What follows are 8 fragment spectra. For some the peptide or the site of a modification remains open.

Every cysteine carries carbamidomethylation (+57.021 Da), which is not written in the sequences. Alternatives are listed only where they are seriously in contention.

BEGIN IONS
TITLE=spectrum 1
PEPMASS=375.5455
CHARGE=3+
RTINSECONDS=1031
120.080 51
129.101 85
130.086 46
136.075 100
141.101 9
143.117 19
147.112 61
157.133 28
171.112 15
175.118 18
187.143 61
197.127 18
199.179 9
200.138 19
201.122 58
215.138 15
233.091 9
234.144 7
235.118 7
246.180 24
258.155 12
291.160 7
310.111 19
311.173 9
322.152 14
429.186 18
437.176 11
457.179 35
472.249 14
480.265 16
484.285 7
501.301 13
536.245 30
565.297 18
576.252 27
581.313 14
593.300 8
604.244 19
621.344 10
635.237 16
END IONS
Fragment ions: 147.112 -> y1; 234.144 -> y2; 484.285 -> y4; 621.344 -> y5; 311.173 -> y5²⁺; 129.101 -> y1-H2O; 130.086 -> y1-NH3; 136.075 -> imm(Y)
Best hit: YNIIHHISK (leaning, 70%)

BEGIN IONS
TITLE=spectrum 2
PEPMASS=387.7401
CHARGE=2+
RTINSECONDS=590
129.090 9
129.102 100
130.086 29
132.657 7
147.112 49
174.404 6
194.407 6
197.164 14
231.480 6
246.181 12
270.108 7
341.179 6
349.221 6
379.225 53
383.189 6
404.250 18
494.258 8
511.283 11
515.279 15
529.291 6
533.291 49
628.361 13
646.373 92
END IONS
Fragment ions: 147.112 -> y1; 246.181 -> y2; 404.250 -> y4; 533.291 -> y5; 646.373 -> y6; 529.291 -> b5; 628.361 -> b6; 129.102 -> y1-H2O; 130.086 -> y1-NH3; 515.279 -> y5-H2O; 511.283 -> b5-H2O; 379.225 -> prec-NH3²⁺
Best hit: KLEGTVK (fairly confident, 90%)
Modified residues: none | From protein: Large ribosomal subunit protein uL11 (rpl-12, P61866) | Protein positions: 124-130

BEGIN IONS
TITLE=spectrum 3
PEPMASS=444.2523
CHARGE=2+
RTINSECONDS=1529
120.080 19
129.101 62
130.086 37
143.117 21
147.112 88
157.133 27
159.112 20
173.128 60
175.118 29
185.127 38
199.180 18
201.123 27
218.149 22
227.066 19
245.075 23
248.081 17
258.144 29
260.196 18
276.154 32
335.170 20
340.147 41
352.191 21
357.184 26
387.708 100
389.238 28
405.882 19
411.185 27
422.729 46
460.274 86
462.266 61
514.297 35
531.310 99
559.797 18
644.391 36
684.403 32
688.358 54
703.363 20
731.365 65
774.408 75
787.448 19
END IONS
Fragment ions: -
Best hit: none found

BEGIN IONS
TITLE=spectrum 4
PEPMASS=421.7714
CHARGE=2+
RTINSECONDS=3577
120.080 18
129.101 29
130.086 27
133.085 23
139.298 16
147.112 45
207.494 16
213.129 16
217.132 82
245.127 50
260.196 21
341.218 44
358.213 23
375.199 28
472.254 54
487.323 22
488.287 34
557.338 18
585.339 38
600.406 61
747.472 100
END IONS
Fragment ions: -
Best hit: unidentified

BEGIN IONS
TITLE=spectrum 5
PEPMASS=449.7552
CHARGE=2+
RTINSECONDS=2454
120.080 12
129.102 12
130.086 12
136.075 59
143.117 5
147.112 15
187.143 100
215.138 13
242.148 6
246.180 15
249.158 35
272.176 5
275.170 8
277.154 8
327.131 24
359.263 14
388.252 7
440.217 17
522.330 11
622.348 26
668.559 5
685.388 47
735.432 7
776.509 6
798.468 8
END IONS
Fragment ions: 147.112 -> y1; 275.170 -> y2; 388.252 -> y3; 622.348 -> y5; 735.432 -> y6; 277.154 -> b2; 129.102 -> y1-H2O; 130.086 -> y1-NH3; 249.158 -> a2; 120.080 -> imm(F); 136.075 -> imm(Y)
Best hit: YLSFLQK (fairly confident, 85%)
Modified residues: none | From protein: Gem-associated protein 7 (C24H11.5, A7LPI7) | Protein positions: 23-29

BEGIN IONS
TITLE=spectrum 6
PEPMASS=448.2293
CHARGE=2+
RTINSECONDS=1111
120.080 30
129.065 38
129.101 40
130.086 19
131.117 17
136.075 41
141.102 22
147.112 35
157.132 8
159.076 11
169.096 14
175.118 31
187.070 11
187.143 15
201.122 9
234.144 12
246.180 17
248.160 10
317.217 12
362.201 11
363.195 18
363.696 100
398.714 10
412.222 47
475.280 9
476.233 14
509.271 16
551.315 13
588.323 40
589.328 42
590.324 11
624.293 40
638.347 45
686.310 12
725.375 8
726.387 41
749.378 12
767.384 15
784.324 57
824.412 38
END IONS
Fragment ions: 147.112 -> y1; 362.201 -> y3; 475.280 -> y4; 638.347 -> y5; 767.384 -> y6; 129.101 -> y1-H2O; 130.086 -> y1-NH3; 749.378 -> y6-H2O; 136.075 -> imm(Y)
Best hit: QEYLSQK (fairly confident, 90%)
Modified residues: none | From protein: Spaetzle domain-containing protein (CELE_F39D8.3, K8ES61) | Protein positions: 43-49

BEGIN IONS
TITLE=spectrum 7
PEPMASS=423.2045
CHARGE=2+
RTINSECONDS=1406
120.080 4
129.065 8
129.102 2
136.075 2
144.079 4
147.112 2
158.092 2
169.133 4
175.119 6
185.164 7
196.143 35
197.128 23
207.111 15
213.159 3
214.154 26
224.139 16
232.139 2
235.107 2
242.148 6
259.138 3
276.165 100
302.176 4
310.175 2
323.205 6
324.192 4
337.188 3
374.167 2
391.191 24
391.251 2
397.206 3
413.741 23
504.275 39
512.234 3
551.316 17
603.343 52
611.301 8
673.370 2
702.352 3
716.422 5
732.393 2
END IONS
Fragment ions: 147.112 -> y1; 310.175 -> y2; 397.206 -> y3; 512.234 -> y4; 611.301 -> y5; 235.107 -> b2; 129.102 -> y1-H2O; 207.111 -> a2; 120.080 -> imm(F); 136.075 -> imm(Y)
Best hit: SFVDSYK (fairly confident, 85%)
Modified residues: none | From protein: Isoform b of Inositol monophosphatase ttx-7 (ttx-7, Q19420-2) | Protein positions: 180-186

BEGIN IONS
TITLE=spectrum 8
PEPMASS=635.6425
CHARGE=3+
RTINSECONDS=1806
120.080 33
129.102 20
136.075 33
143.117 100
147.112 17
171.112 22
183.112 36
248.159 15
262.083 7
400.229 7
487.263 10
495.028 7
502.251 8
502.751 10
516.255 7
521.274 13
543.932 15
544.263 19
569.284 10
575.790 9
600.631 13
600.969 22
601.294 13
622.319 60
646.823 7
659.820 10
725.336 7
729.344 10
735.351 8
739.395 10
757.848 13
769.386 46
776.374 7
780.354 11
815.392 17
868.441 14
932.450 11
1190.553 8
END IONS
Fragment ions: -
Best hit: unassigned

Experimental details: Taxonomy: Caenorhabditis elegans. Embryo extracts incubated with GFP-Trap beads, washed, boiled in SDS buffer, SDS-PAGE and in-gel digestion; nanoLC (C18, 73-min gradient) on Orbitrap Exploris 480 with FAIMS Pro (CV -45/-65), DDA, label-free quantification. The protease used was trypsin. Mass spectrometer: Orbitrap Exploris 480. Fragmentation method: HCD.